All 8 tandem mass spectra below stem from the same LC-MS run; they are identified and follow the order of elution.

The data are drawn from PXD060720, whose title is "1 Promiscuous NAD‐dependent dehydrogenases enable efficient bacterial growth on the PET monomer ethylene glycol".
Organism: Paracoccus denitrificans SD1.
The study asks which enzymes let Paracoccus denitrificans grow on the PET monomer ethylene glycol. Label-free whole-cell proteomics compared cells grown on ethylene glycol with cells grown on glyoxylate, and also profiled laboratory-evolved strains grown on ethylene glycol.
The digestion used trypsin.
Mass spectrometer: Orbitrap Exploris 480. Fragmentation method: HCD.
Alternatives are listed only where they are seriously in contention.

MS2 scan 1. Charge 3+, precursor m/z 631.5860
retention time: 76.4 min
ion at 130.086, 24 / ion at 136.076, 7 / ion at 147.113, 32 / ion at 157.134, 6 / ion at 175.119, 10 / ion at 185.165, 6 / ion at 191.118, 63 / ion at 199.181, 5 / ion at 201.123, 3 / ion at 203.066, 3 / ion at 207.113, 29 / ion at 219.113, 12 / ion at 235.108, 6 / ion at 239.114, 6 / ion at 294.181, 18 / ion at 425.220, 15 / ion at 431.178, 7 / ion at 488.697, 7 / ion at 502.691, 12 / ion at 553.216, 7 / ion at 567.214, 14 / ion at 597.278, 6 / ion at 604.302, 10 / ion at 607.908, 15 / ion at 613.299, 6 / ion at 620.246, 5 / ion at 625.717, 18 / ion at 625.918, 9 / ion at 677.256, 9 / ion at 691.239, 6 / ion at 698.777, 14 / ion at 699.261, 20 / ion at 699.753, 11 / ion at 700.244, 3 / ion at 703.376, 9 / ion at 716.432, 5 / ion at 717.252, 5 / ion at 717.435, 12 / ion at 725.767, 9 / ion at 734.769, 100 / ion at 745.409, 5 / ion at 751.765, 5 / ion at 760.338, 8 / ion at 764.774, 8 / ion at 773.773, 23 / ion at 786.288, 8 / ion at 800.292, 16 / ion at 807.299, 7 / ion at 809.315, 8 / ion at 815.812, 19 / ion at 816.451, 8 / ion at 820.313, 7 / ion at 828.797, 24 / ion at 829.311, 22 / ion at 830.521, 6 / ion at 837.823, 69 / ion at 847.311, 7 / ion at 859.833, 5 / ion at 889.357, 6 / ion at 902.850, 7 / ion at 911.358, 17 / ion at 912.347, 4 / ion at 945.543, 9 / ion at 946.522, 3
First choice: AFGFNAQTEEYGDMFK + a calcium ion in place of two protons (+37.947 Da) (site open)
Match probability: 0.90
Next best: none
Species: Paracoccus denitrificans
Matched peaks:
837.823: y(14)²⁺
191.118: a(2)
147.113: y(1)
130.086: y(1)-NH3
829.311: y(14)-NH3²⁺
294.181: y(2)
911.358: y(15)²⁺
607.908: y(15)³⁺
425.220: y(3)
219.113: b(2)
625.918: parent-NH3³⁺
809.315: y(13)²⁺
760.338: y(6)
136.076: immonium Y
902.850: y(15)-NH3²⁺

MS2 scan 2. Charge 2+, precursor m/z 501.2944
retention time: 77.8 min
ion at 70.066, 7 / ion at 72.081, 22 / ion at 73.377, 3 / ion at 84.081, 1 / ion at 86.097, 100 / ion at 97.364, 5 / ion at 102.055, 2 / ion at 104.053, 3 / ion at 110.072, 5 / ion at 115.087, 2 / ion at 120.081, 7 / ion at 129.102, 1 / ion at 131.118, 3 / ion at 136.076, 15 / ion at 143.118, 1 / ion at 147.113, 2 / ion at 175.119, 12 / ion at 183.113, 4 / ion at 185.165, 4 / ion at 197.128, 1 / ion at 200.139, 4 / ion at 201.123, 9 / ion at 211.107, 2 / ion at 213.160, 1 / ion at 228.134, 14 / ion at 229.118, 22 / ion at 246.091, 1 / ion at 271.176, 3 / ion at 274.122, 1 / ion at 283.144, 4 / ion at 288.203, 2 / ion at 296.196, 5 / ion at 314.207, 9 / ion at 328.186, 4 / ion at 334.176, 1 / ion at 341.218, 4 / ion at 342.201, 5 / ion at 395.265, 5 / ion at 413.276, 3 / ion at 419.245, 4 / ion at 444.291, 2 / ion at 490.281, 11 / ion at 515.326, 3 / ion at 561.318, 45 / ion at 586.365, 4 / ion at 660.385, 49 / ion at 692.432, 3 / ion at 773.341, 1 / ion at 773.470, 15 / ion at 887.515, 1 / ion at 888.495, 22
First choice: LN[+0.9840]LVAAMIR
Match probability: 0.99
Next best: none
Calculated mass: 1000.5739 Da
Intensity explained: 75%
Bonds covered: 8 of 8
Species: Paracoccus denitrificans
Matched peaks:
86.097: immonium L/I
660.385: y(6)
561.318: y(5)
229.118: b(2)
888.495: y(8)
72.081: immonium V
773.470: y(7)
175.119: y(1)
490.281: y(4)
314.207: a(3)
201.123: a(2)
342.201: b(3)
419.245: y(3)
328.186: internal-N[+0.9840]LV
185.165: internal-LV-CO
271.176: y(2)-NH3
104.053: immonium M
288.203: y(2)
211.107: b(2)-H2O
274.122: internal-AAM
213.160: internal-LV

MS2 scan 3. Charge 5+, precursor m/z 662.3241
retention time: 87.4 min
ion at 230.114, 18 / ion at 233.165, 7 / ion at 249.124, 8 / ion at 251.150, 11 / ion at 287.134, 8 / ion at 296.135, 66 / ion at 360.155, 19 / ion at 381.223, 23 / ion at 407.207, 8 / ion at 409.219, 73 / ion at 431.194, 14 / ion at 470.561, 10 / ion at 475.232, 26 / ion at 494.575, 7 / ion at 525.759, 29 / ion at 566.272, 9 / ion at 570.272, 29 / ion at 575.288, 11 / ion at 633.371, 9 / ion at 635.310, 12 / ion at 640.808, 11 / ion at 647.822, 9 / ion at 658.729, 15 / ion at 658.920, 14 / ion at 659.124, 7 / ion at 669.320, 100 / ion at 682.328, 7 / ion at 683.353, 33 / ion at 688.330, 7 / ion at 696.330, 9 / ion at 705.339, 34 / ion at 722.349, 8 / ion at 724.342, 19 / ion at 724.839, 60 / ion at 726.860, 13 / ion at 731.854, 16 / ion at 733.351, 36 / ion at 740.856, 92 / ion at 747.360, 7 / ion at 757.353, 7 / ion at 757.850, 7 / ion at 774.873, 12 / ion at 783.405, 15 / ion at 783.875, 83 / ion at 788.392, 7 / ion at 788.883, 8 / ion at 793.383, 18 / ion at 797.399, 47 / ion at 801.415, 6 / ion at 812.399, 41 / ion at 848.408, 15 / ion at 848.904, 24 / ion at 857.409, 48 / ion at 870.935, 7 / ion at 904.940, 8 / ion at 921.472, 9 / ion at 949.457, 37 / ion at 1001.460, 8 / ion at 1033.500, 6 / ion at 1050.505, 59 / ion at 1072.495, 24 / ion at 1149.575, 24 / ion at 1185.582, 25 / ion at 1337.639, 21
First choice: TGHLPESAKEPFDALFTQGMVTHEIYMTR as its M+1 isotope
Match probability: 0.99
Next best: none
Calculated mass: 3305.5849 Da
Intensity explained: 83%
Bonds covered: 21 of 28
Species: Paracoccus denitrificans
Matched peaks:
669.320: y(11)²⁺
740.856: b(14)²⁺
783.875: y(13)²⁺
409.219: b(4)
296.135: b(3)
724.839: y(12)-NH3²⁺
857.409: y(14)²⁺
797.399: b(15)²⁺
812.399: y(6)
949.457: y(7)
733.351: y(12)²⁺
705.339: b(13)²⁺
683.353: y(5)
525.759: b(10)²⁺
570.272: y(4)
475.232: y(7)²⁺
848.904: y(14)-NH3²⁺
1149.575: y(9)
381.223: a(4)
1337.639: y(11)
724.342: y(12)-H2O²⁺
360.155: internal-PFD
230.114: internal-TQ
793.383: b(8)
731.854: b(14)-H2O²⁺
848.408: y(14)-H2O²⁺
431.194: internal-PFDA
774.873: y(13)-H2O²⁺
635.310: b(6)
251.150: internal-HL
640.808: y(10)²⁺
575.288: y(9)²⁺
470.561: b(13)³⁺
921.472: b(9)
647.822: b(12)²⁺
696.330: b(13)-H2O²⁺
249.124: internal-FT
788.883: b(15)-NH3²⁺
287.134: internal-TQG
407.207: y(3)
722.349: b(7)
904.940: y(15)-H2O²⁺
788.392: b(15)-H2O²⁺
870.935: b(16)²⁺
1033.500: b(10)-NH3

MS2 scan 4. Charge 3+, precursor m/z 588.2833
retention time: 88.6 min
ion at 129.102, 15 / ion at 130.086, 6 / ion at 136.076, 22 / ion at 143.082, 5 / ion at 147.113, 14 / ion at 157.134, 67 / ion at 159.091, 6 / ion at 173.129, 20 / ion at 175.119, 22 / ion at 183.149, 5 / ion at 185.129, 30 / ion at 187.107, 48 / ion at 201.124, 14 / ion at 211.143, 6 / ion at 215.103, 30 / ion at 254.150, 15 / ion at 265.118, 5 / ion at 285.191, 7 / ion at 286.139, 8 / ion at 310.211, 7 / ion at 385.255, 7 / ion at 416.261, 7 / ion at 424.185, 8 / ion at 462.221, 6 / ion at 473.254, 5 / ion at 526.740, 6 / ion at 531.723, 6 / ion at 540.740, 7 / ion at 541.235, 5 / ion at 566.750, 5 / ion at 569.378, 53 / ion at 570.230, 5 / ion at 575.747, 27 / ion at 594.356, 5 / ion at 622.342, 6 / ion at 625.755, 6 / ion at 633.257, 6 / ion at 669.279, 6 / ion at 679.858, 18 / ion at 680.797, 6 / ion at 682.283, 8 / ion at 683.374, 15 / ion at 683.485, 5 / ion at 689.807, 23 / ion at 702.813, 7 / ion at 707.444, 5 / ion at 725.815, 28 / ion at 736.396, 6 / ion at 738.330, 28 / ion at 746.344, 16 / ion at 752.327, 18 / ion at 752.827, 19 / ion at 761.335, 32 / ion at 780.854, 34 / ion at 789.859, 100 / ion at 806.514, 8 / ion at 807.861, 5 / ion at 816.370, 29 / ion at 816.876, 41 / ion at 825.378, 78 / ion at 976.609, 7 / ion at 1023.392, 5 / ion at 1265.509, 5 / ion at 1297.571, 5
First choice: LASIIDNWEPYYIK, carrying a calcium ion in place of two protons (+37.947 Da) at an undetermined site
Match probability: 0.90
Next best: none
Species: Paracoccus denitrificans
Matched peaks:
789.859: y(12)²⁺
825.378: y(13)²⁺
157.134: a(2)
816.876: y(13)-H2O²⁺ 13C
780.854: y(12)-H2O²⁺
185.129: b(2)
816.370: y(13)-H2O²⁺
575.747: y(8)²⁺
689.807: y(10)²⁺
136.076: immonium Y
173.129: internal-SI-CO
746.344: y(11)²⁺
129.102: y(1)-H2O
683.374: y(5)
254.150: b(3)-H2O
147.113: y(1)
201.124: internal-SI
424.185: internal-PYY
680.797: y(10)-H2O²⁺
159.091: immonium W
130.086: y(1)-NH3
633.257: y(9)²⁺
1265.509: y(9)

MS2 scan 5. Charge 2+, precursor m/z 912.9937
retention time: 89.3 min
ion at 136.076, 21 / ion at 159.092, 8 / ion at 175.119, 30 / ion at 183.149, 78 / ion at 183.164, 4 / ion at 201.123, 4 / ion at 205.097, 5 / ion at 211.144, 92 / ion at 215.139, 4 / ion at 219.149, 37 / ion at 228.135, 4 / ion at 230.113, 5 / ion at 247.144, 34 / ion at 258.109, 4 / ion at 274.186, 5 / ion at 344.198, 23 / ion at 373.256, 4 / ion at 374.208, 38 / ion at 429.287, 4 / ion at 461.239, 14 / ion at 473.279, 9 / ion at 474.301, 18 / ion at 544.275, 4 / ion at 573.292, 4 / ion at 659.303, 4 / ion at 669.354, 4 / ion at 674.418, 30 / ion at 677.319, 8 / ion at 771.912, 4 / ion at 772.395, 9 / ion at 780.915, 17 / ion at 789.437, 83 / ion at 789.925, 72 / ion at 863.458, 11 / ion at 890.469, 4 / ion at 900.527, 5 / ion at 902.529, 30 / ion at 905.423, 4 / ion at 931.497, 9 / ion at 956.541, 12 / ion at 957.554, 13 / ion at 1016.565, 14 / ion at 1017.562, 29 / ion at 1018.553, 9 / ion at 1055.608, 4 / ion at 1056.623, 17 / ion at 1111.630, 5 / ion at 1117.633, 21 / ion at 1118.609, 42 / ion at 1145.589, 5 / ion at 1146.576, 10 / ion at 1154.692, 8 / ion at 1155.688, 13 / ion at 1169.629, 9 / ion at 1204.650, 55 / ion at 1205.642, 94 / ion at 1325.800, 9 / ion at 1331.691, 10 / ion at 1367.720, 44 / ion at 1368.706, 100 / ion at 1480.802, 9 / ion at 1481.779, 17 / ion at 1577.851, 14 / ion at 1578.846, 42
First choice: VFPLYSTN[+0.9840]IDSITVVR
Match probability: 0.98
Next best: none
Calculated mass: 1823.9669 Da
Intensity explained: 72%
Bonds covered: 14 of 15
Species: Paracoccus denitrificans
Matched peaks:
1368.706: y(12)
1205.642: y(11)
211.144: internal-PL
789.437: y(7)
183.149: internal-PL-CO
789.925: y(14)²⁺
1578.846: y(14)
1118.609: y(10)
374.208: internal-PLY
219.149: a(2)
247.144: b(2)
175.119: y(1)
674.418: y(6)
902.529: y(8)
1017.562: y(9)
344.198: b(3)
136.076: immonium Y
474.301: y(4)
1481.779: y(13)
780.915: y(14)-H2O²⁺
461.239: internal-PLYS
863.458: y(15)²⁺
677.319: internal-PLYSTN[+0.9840]
274.186: y(2)
373.256: y(3)
905.423: b(8)-H2O
201.123: internal-SI
215.139: internal-IT

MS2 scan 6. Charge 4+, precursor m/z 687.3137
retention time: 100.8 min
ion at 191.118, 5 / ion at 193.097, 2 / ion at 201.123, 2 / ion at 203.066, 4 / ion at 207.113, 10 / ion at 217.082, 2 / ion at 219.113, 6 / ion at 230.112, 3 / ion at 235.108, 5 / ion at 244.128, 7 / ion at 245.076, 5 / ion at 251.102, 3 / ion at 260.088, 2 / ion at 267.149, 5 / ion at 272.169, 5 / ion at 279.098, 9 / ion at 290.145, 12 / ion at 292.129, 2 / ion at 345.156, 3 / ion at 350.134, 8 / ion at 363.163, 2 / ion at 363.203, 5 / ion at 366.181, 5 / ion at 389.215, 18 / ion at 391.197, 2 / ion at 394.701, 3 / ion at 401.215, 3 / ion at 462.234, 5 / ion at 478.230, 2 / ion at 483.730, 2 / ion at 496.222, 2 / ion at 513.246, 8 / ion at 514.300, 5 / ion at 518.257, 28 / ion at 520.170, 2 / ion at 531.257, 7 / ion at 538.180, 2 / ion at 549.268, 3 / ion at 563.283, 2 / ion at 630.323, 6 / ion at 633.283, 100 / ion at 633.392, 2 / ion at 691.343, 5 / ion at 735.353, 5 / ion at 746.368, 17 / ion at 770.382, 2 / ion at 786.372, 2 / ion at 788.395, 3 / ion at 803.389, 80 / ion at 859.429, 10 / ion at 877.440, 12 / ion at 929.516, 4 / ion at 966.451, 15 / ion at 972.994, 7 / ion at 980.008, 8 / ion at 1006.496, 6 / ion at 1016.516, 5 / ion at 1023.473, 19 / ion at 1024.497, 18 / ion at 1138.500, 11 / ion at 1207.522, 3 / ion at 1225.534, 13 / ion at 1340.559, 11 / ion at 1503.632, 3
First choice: SVGFSAVTGAFFAYDSN[+0.9840]GYGIDEVDR as its M+1 isotope
Match probability: 0.90
Next best: none
Calculated mass: 2744.2242 Da
Intensity explained: 81%
Bonds covered: 17 of 25
Species: Paracoccus denitrificans
Matched peaks:
633.283: y(5)
803.389: y(7)
518.257: y(4)
1023.473: y(9)
389.215: y(3)
746.368: y(6)
966.451: y(8)
1225.534: y(11)
290.145: y(2)
877.440: b(10)
1340.559: y(12)
1138.500: y(10)
859.429: b(10)-H2O
207.113: internal-FS-CO
279.098: internal-YD
350.134: internal-AYD
531.257: b(6)-H2O
244.128: b(3)
1006.496: b(11)-H2O
630.323: b(7)-H2O
219.113: internal-AF
366.181: internal-AFF
363.203: a(4)
191.118: internal-AF-CO
235.108: internal-FS
245.076: internal-DE
203.066: internal-DS
230.112: internal-TGA
1207.522: y(11)-H2O
549.268: b(6)
1503.632: y(13)
788.395: b(9)-H2O
251.102: internal-YD-CO
292.129: internal-GFS
391.197: b(4)
217.082: internal-DE-CO
483.730: y(8)²⁺
201.123: internal-VT
260.088: internal-SN[+0.9840]G
478.230: b(5)

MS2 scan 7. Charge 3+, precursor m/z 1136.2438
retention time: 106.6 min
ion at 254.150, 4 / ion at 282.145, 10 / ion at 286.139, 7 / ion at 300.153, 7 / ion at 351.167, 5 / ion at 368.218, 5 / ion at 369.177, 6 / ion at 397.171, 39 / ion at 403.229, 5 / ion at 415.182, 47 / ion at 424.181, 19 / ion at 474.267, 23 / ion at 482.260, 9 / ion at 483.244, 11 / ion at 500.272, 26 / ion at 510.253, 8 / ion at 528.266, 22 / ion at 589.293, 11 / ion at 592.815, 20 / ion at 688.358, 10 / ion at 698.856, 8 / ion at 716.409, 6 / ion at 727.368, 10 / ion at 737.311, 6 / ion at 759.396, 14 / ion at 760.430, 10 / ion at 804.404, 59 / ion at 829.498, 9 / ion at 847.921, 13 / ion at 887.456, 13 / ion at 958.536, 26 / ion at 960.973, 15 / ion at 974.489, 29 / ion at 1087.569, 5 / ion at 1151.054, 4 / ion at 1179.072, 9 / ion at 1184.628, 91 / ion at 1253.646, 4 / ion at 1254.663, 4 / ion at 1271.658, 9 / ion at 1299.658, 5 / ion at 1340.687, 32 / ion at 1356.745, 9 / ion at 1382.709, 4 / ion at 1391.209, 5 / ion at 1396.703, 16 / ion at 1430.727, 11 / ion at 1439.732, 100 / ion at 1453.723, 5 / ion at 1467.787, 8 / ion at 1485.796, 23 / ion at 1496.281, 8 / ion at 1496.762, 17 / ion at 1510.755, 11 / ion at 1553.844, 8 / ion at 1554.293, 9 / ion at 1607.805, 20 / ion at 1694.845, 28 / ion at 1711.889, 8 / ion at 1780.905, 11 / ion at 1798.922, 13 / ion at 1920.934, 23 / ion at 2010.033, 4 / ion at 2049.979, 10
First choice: EGLDLPTPLLGHLEPESPGGPDPLSQAVDALDR as its M+1 isotope
Match probability: 0.99
Next best: none
Calculated mass: 3404.7100 Da
Intensity explained: 85%
Bonds covered: 23 of 32
Species: Paracoccus denitrificans
Matched peaks:
1439.732: y(28)²⁺
1184.628: y(11)
804.404: y(16)²⁺
415.182: b(4)
397.171: b(4)-H2O
1340.687: y(26)²⁺
974.489: y(9)
1694.845: y(17)
500.272: a(5)
1920.934: y(19)
474.267: y(4)
1485.796: b(14)
528.266: b(5)
592.815: y(11)²⁺
1607.805: y(16)
424.181: internal-PGGPD
1396.703: y(13)
960.973: y(19)²⁺
759.396: y(7)
847.921: y(17)²⁺
1798.922: b(17)
887.456: y(8)
589.293: y(5)
1510.755: y(15)
1430.727: y(28)-H2O²⁺
1780.905: b(17)-H2O
727.368: y(14)²⁺
282.145: b(3)-H2O
688.358: y(6)
2049.979: y(20)
1179.072: y(23)²⁺
1356.745: b(13)
1467.787: b(14)-H2O
698.856: y(13)²⁺
510.253: b(5)-H2O
1496.281: y(29)²⁺
1711.889: b(16)
286.139: internal-GLD
300.153: b(3)
1453.723: y(14)
1299.658: y(12)
1391.209: y(27)²⁺
1087.569: y(10)
403.229: y(3)
2010.033: b(20)
1382.709: y(27)-NH3²⁺

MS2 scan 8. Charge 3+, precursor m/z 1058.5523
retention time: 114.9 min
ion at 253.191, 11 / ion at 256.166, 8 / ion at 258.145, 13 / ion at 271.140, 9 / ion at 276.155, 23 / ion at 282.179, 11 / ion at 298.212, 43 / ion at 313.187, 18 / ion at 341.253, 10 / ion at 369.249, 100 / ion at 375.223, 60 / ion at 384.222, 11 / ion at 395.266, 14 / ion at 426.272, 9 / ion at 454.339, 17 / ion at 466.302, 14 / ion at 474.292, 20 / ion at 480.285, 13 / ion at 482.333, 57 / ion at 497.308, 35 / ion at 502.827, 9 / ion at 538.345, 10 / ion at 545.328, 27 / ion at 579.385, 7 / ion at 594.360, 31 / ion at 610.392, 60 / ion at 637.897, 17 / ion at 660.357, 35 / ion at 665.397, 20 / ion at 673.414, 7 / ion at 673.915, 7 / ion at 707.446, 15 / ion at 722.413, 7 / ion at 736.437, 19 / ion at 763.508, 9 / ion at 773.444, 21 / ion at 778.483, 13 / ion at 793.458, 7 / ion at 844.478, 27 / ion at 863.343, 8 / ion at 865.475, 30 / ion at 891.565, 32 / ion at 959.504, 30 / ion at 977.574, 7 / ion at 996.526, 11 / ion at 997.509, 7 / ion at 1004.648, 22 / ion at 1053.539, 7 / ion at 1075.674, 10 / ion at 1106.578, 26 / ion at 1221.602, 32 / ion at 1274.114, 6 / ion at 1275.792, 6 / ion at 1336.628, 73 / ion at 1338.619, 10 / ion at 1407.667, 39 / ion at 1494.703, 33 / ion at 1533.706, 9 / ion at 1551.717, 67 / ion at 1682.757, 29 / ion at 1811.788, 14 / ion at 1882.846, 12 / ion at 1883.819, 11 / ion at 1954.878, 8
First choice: ALIALQPALIAQAAEM[+15.9949]GSADDFDALDAVVEK as its M+1 isotope
Match probability: 0.90
Next best: none
Calculated mass: 3171.6009 Da
Intensity explained: 74%
Bonds covered: 22 of 30
Species: Paracoccus denitrificans
Matched peaks:
369.249: b(4)
1336.628: y(12)
1551.717: y(15)
375.223: y(3)
610.392: b(6)
482.333: b(5)
298.212: b(3)
1407.667: y(13)
660.357: y(6)
1494.703: y(14)
1221.602: y(11)
891.565: b(9)
594.360: internal-PALIAQ
959.504: y(9)
844.478: y(8)
545.328: y(5)
1106.578: y(10)
276.155: y(2)
1004.648: b(10)
773.444: y(7)
474.292: y(4)
313.187: internal-ALQ
454.339: a(5)
707.446: b(7)
395.266: internal-PALI
466.302: internal-PALIA
778.483: b(8)
258.145: y(2)-H2O
384.222: internal-IAQA
282.179: internal-PAL
341.253: a(4)
426.272: internal-IALQ
1533.706: y(15)-H2O
271.140: internal-AQA